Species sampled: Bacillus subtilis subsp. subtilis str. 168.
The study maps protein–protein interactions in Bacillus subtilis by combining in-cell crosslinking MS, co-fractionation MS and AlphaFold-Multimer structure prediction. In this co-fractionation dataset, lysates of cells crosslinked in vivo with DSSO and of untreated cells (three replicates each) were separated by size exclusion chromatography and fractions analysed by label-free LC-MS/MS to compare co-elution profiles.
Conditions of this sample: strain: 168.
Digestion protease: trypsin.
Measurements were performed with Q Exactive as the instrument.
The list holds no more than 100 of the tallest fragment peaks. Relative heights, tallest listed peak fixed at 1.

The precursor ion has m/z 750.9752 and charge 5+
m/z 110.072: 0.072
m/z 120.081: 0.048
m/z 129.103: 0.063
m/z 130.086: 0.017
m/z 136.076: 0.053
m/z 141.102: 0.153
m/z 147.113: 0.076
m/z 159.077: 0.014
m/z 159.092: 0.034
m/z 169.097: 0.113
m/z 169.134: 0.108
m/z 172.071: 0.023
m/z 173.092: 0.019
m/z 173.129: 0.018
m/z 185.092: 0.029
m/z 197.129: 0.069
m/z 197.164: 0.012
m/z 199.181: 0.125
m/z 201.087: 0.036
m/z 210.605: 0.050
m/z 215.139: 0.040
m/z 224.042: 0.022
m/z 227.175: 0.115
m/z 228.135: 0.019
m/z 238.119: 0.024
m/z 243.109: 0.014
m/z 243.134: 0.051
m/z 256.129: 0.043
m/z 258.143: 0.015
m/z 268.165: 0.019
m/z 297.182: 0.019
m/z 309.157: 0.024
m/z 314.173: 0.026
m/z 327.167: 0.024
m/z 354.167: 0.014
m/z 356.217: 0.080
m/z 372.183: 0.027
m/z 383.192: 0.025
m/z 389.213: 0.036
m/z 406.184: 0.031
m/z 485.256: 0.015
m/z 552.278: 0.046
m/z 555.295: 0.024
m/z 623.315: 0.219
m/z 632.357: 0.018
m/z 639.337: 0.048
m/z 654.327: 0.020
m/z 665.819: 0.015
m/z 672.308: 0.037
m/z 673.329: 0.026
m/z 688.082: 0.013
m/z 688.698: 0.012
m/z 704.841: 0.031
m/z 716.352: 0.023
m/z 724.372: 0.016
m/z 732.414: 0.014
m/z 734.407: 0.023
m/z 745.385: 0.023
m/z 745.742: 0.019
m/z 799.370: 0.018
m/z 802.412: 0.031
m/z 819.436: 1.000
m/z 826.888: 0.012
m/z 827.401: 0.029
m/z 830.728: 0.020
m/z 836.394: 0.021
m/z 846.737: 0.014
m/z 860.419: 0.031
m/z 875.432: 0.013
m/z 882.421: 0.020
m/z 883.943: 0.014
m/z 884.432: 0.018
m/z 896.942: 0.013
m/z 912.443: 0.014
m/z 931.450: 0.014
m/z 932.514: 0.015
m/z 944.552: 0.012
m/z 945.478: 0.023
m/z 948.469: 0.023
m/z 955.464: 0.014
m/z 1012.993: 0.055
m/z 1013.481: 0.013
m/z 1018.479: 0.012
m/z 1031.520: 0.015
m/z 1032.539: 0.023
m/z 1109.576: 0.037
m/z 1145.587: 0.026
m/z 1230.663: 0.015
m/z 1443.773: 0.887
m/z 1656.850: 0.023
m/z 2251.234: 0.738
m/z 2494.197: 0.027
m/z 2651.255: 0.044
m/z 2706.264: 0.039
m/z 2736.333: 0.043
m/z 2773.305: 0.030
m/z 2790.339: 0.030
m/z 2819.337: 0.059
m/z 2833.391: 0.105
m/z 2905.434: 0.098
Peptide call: APSAWNLQHWHFTVFHSDESKAELLPVAYNQK (90%)
Mods: none
Formula: C174H248N46O48
Monoisotopic mass: 3749.8379 Da
Mass error: +0.5 ppm
Share of listed intensity explained: 49%
Bonds covered: 10 of 31
Order taken from the database: A1-P2, W5-E23, P26-V27, N30-Q31
Fragment ions: Imm-H = 110.072, Imm-F = 120.081, y(1)-H2O = 129.103, y(1)-NH3 = 130.086, Imm-Y = 136.076, a(2) = 141.102, y(1) = 147.113, SA internal = 159.077, Imm-W = 159.092, b(2) = 169.097, PV-CO internal = 169.134, AE-CO internal = 173.092, PS internal = 185.092, PV internal = 197.129, LL-CO internal = 199.181, AE internal = 201.087, EL-CO internal = 215.139, LL internal = 227.175, a(3) = 228.135, b(3)-H2O = 238.119, NQ internal = 243.109, EL internal = 243.134, b(3) = 256.129, y(2)-NH3 = 258.143, PVA internal = 268.165, b(4)-H2O = 309.157, AEL internal = 314.173, b(4) = 327.167, ELL internal = 356.217, y(3) = 389.213, y(4) = 552.278, y(5) = 623.315, PVAYNQ internal = 673.329, y(7)-NH3 = 802.412, y(7) = 819.436, y(8) = 932.514, b(23) = 2706.264, b(24) = 2819.337